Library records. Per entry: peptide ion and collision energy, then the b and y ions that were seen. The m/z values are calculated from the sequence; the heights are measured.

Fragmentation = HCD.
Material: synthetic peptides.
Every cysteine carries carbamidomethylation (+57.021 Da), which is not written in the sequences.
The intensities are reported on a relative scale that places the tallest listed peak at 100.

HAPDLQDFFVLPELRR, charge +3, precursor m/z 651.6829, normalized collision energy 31
175.119 3 y1
209.103 51 b2
335.703 2 y5^2+
588.848 12 y9^2+
646.362 2 y10^2+
670.399 5 y5
710.391 1 y11^2+
766.933 16 y12^2+
777.353 3 b7
783.484 1 y6
824.446 3 y13^2+
872.973 100 y14^2+
908.491 13 y15^2+
924.421 2 b8
1071.489 1 b9

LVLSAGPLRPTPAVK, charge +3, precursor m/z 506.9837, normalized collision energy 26
147.113 2 y1
213.160 16 b2
326.244 1 b3
518.319 5 y10^2+
553.838 8 y11^2+
597.354 27 y12^2+
653.896 100 y13^2+
703.430 8 y14^2+

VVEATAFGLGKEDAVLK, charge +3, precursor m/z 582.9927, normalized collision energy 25
147.113 1 y1
199.144 18 b2
260.197 2 y2
328.187 2 b3
430.302 1 y4
515.301 2 y10^2+
588.835 3 y11^2+
624.353 4 y12^2+
674.877 10 y13^2+
710.396 19 y14^2+
774.917 100 y15^2+
824.451 14 y16^2+
859.488 2 y8
1029.594 2 y10
1176.662 1 y11

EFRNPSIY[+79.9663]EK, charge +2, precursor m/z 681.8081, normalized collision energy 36
147.113 67 y1
276.155 29 y2
277.118 2 b2
366.177 6 b6^2+
433.219 35 b3
519.185 100 y3
543.753 7 y8^2+
544.234 8 b8^2+
547.262 47 b4
617.287 29 y9^2+
632.269 18 y4
644.315 4 b5
719.301 13 y5
731.347 54 b6
844.431 84 b7
930.397 8 y7
1086.498 2 y8
1087.461 17 b8
1216.503 17 b9
1233.566 2 y9

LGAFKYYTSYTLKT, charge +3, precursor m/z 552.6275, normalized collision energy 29
120.066 11 y1
171.113 48 b2
231.650 1 y4^2+
242.150 14 b3
248.160 45 y2
313.181 5 y5^2+
356.697 1 y6^2+
361.245 14 y3
389.218 4 b4
407.221 2 y7^2+
462.292 33 y4
472.747 2 b8^2+
517.313 4 b5
625.356 27 y5
634.332 15 y10^2+
648.319 3 b11^2+
680.377 15 b6
707.866 11 y11^2+
712.388 35 y6
743.385 24 y12^2+
771.896 100 y13^2+
813.435 22 y7
843.440 15 b7
944.488 8 b8
976.499 15 y8
1031.520 8 b9
1139.562 22 y9
1194.583 2 b10
1267.657 4 y10
1295.631 8 b11

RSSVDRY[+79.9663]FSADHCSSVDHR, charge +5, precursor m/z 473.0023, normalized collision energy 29
156.593 17 y2^2+
175.119 21 y1
214.106 8 y3^2+
312.178 91 y2
331.172 4 b3
333.147 12 y8^3+
351.188 4 b6^2+
427.205 41 y3
430.688 9 y7^2+
473.202 100 y12^3+
499.217 3 y8^2+
501.212 18 b12^3+
526.273 8 y4
546.237 5 b8^2+
554.556 15 b13^3+
583.566 16 b14^3+
589.753 9 b9^2+
612.577 12 b15^3+
625.272 7 b10^2+
682.785 45 b11^2+
683.942 5 b17^3+
700.337 4 y6
751.315 9 b12^2+

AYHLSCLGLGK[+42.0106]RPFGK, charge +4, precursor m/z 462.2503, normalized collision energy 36
147.113 42 y1
204.134 53 y2
372.167 86 b3
416.245 100 y7^2+
448.255 24 y4
472.787 39 y8^2+
485.251 32 b4
501.298 82 y9^2+
557.840 7 y10^2+
572.283 19 b5
604.357 20 y5
732.313 25 b6
774.462 8 y6
831.484 97 y7
1001.589 8 y9

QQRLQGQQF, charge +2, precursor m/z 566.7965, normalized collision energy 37
166.086 71 y1
257.124 11 b2
294.145 18 y2
327.688 4 b5^2+
356.198 14 b6^2+
413.226 33 b3
420.228 16 b7^2+
484.257 3 b8^2+
526.310 42 b4
654.368 64 b5
711.390 70 b6
839.448 100 b7
876.469 19 y7
967.507 10 b8
1004.527 5 y8